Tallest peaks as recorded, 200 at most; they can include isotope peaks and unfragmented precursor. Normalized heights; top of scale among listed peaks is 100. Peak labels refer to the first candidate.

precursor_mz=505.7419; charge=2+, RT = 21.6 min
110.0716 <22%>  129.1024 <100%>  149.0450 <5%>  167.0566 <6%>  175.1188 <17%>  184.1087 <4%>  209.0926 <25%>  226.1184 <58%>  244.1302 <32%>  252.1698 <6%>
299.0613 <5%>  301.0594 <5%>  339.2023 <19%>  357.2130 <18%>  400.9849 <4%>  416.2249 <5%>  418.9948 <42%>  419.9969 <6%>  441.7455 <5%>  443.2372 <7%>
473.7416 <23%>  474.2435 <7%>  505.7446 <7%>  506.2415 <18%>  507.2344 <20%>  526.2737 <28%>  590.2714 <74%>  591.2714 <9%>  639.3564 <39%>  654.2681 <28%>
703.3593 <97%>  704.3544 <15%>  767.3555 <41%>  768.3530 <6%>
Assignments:
* 175.1188 = y1
* 654.2681 = y5
* 767.3555 = y6
* 244.1302 = b2
* 357.2130 = b3
* 443.2372 = y4-CH4SO
* 590.2714 = y5-CH4SO
* 703.3593 = y6-CH4SO
* 226.1184 = b2-H2O
* 339.2023 = b3-H2O
* 473.7416 = parent-CH4SO²⁺
* 505.7446 = parent²⁺
* 474.2435 = parent-CH4SO²⁺ M+1
* 591.2714 = y5-CH4SO M+1
* 768.3530 = y6 M+1
Matches:
  DKLM[Oxidation]NM[Oxidation]AR: fairly high
Modified residues: oxidation on M4 and oxidation on M6
Calculated monoisotopic mass: 1009.4685 Da
Precursor error: +0.8 ppm
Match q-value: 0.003
Source protein: DNA-binding dual transcriptional regulator OmpR (VC_2714, Q9KNL8)
Position in protein: 183-190
Organism: Vibrio cholerae
Measured neutral mass: 1009.469 Da

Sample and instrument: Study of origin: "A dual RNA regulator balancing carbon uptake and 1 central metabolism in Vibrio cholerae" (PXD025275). The material is from Vibrio cholerae O1 biovar El Tor str. N16961. Enzymatic digestion was performed using trypsin. The spectra come from Q Exactive Plus, and fragmentation was by HCD.